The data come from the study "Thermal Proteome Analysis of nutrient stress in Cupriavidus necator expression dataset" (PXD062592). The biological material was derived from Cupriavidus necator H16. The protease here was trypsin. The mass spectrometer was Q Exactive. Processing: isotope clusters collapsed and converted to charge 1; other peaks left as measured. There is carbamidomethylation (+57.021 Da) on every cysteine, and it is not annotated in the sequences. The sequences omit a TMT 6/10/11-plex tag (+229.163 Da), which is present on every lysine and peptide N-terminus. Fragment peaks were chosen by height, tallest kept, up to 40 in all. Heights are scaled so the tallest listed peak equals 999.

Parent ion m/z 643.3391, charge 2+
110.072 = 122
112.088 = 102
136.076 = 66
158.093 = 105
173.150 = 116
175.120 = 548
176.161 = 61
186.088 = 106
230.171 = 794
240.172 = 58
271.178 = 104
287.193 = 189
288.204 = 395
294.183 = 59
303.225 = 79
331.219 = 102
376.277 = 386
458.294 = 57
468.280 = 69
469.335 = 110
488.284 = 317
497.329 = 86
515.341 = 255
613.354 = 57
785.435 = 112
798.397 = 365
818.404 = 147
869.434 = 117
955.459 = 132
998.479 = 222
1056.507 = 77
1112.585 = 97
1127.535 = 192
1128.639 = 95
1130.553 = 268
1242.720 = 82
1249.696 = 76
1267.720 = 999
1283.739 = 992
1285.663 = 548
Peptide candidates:
1) THGASDAELR (confidence 99%)
Mods: only the fixed ones
Theoretical neutral mass: 1284.6625 Da
Mass error: +0.9 ppm
Explained intensity: 42%
Cleavages seen: 6 of 9
Protein: peptidylprolyl isomerase (H16_A1514, Q0KBH5)
Protein positions: 106-115
Protein's organism: Cupriavidus necator
Precursor neutral mass: 1284.664 Da
Peak annotations: [(175.120, "y1"), (288.204, "y2"), (488.284, "y4"), (818.404, "y8"), (955.459, "y9"), (331.219, "b1"), (468.280, "b2"), (798.397, "b6"), (869.434, "b7"), (998.479, "b8"), (158.093, "y1-NH3"), (271.178, "y2-NH3"), (303.225, "a1"), (110.072, "Imm-H"), (112.088, "Imm-R-NH3"), (230.171, "cleaved tag")]